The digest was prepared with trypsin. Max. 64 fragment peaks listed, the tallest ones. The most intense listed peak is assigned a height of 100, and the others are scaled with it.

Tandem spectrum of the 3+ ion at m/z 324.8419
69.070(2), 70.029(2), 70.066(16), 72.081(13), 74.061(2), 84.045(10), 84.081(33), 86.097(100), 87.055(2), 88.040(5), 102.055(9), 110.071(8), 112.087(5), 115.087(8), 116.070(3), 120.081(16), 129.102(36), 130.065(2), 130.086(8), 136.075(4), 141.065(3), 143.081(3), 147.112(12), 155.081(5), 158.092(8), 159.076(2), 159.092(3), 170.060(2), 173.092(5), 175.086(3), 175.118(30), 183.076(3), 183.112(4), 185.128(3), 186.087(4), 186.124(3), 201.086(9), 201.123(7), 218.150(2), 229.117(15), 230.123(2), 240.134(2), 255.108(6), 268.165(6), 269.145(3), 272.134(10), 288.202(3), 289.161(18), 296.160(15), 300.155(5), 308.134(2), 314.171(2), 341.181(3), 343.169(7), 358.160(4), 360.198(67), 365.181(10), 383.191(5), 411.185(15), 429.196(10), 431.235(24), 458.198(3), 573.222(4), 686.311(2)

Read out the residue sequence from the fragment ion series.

The precursor sits at m/z 324.8419 with charge 3+, so the neutral mass is 971.504 Da.

From a start of water plus a proton (19.018), the y ions read from the C-terminal end:
y1 175.118: +156.100 = R
y2 289.161: +114.043 = N
y3 360.198: +71.037 = A
y4 431.235: +71.037 = A
Last y -> MH+ (whole peptide): 541.28 = an unresolved gap

b ladder, starting at 1.007 for a proton, read from the N-terminus:
b2 201.086: +200.079 = possibly A + E (order not shown)
b3 314.171: +113.085 = L/I
b4 429.196: +115.025 = D

Joining the ladders at b 429.196 and y 431.235: 113.09 = L/I

Combined: <200.079>LDLAANR. These steps give only the mass of each gap. Each L may be isoleucine.

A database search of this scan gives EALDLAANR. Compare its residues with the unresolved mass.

- EA: calculated 200.080, observed 200.079
Total: 971.504 Da calculated, 971.504 Da from the precursor.

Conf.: 0.99
Fragment matches: 84.045 imm(E-H2O), 86.097 imm(L/I), 87.055 imm(N), 88.040 imm(D), 102.055 a1+, 112.087 imm(R-NH3), 115.087 AA-CO internal, 143.081 AA internal, 158.092 y1-NH3+, 173.092 a2+, 175.118 y1+, 183.076 b2-H2O+, 185.128 AL internal, 186.087 AN internal, 201.086 b2+, 201.123 LD-CO internal, 229.117 LD internal, 272.134 y2-NH3+, 289.161 y2+, 296.160 b3-H2O+, 300.155 ALD internal, 314.171 b3+, 343.169 y3-NH3+, 360.198 y3+, 411.185 b4-H2O+, 429.196 b4+, 431.235 y4+